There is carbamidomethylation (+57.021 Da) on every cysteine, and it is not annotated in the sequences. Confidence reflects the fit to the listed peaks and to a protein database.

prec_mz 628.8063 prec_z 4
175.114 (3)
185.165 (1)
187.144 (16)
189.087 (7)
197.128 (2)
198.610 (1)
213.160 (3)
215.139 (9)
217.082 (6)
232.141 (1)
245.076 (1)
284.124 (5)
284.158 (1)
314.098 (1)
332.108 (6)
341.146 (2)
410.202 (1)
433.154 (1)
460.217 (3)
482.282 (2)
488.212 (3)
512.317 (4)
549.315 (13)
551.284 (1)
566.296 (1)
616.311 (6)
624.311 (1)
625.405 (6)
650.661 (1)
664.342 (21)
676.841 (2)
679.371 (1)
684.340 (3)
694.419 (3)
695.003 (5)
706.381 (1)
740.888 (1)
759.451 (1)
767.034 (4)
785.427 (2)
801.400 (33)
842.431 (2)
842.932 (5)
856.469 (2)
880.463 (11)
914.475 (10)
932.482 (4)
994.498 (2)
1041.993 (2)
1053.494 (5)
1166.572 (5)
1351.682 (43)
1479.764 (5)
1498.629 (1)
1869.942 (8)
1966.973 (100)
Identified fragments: {"185.17": "internal VL-CO", "187.14": "a2", "189.09": "internal TS", "197.13": "b2-H2O", "213.16": "internal VL", "215.14": "b2", "217.08": "internal SE", "245.08": "internal ED", "284.12": "internal PGE", "284.16": "b3-H2O", "314.10": "internal SED-H2O", "332.11": "internal SED", "341.15": "internal PGEG", "410.20": "internal KPSN(-nh3)", "433.15": "internal TSED", "488.21": "internal PGEGF", "549.32": "y4", "551.28": "internal PSN(-nh3)GVL", "616.31": "internal PGEGFK", "624.31": "p-H2O++++", "664.34": "y5", "801.40": "y6", "842.43": "y15++", "914.48": "y7", "1351.68": "y12", "1479.76": "y13", "1869.94": "y17", "1966.97": "y18"}
Candidates, best first:
#1 ITSEDPGEGFKPSN(-nh3)GVLHDLNFR [0.35]
Measured neutral mass: 2511.196 Da

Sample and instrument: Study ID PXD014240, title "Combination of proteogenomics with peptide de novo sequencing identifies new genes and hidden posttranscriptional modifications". Organism(s): Sordaria macrospora. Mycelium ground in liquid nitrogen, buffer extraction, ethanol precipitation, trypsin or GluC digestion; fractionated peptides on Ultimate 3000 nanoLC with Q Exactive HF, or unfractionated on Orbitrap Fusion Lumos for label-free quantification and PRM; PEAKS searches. The sample: strain: R19027 (wild type); genotype: wild type; genome: PRJNA391581; material: mycelium; time: 7 days; medium: BMM liquid medium; method: trypsin digestion, pH 8. Protein digestion was performed with trypsin.